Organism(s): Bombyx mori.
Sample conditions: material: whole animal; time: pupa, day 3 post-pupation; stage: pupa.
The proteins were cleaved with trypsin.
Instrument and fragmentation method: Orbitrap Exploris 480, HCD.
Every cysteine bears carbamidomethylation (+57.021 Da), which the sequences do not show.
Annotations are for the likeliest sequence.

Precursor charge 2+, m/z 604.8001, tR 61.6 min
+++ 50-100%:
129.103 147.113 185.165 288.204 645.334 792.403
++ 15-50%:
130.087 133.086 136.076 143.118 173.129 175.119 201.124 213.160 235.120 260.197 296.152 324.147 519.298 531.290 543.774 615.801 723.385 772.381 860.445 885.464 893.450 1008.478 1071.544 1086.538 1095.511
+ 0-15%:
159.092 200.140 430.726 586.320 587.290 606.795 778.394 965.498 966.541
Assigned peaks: a2+ at 173.129, y1+ at 175.119, b2+ at 201.124, y2+ at 288.204, y5+ at 531.290, y6+ at 645.334, y7+ at 792.403, y8+ at 893.450, y9+ at 1008.478, y10+ at 1095.511
Best candidate: LSDTFNGADLR (0.99)
Mods: none | Chemical formula: C51H81N15O19 | Theoretical neutral mass: 1207.5833 Da | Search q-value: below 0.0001 | From protein: 26S proteasome regulatory ATPase subunit 10B (733024, Q1HPL0) | Protein positions: 341-351 | Measured neutral mass: 1207.586 Da | Residues the ladder does not order: G7-D9